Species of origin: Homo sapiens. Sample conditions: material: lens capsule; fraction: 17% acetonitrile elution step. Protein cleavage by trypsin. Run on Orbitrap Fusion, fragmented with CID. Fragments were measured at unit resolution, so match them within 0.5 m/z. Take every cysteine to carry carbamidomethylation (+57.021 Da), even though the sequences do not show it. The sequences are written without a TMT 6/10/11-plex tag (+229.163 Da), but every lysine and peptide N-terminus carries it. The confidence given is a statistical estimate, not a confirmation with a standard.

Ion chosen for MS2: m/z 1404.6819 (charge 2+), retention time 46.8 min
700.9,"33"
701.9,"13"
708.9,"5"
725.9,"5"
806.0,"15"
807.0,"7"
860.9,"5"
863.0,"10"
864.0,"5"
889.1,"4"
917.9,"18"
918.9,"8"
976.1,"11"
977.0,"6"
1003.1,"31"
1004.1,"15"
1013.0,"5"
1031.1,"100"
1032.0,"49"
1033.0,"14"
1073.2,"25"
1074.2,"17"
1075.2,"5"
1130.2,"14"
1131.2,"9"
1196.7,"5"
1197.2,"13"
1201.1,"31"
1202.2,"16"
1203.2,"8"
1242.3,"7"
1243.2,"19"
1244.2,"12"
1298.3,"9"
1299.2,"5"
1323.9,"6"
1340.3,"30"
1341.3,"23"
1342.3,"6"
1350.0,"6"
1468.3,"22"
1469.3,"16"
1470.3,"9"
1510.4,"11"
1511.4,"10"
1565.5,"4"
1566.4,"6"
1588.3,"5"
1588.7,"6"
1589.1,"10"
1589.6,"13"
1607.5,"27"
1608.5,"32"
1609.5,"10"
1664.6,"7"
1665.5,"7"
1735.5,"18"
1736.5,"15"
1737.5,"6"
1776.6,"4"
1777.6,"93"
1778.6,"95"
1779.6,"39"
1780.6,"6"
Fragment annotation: 708.9 y(4), 806.0 y(5) +P, 863.0 y(6) +G, 976.1 y(7) +P[Oxidation], 1073.2 y(8) +P, 1130.2 y(9) +G, 1243.2 y(10) +P[Oxidation], 1340.3 y(11) +P, 1510.4 y(13) +P[Oxidation]G, 1607.5 y(14) +P, 1664.6 y(15) +G, 1777.6 y(16) +P[Oxidation], 889.1 y(16)²⁺, 1197.2 y(22)²⁺, 700.9 b(5), 860.9 b(6) +C, 917.9 b(7) +G, 1031.1 b(8) +L, 1201.1 b(10) +P[Oxidation]G, 1298.3 b(11) +P, 1468.3 b(13) +P[Oxidation]G, 1565.5 b(14) +P, 1735.5 b(16) +P[Oxidation]G, 1013.0 b(8)-H2O, 1003.1 a(8), 701.9 b(5) iso1, 807.0 y(5) iso1, 864.0 y(6) iso1, 918.9 b(7) iso1, 977.0 y(7) iso1, 1032.0 b(8) iso1, 1074.2 y(8) iso1, 1131.2 y(9) iso1, 1202.2 b(10) iso1, 1244.2 y(10) iso1, 1299.2 b(11) iso1, 1341.3 y(11) iso1, 1469.3 b(13) iso1, 1511.4 y(13) iso1, 1608.5 y(14) iso1, 1665.5 y(15) iso1, 1736.5 b(16) iso1, 1778.6 y(16) iso1
Best candidate: GEP[Oxidation]GDCGLP[Oxidation]GPP[Oxidation]GPP[Oxidation]GPP[Oxidation]GPP[Oxidation]GYK (prob. 60%)
Measured neutral mass: 2807.349 Da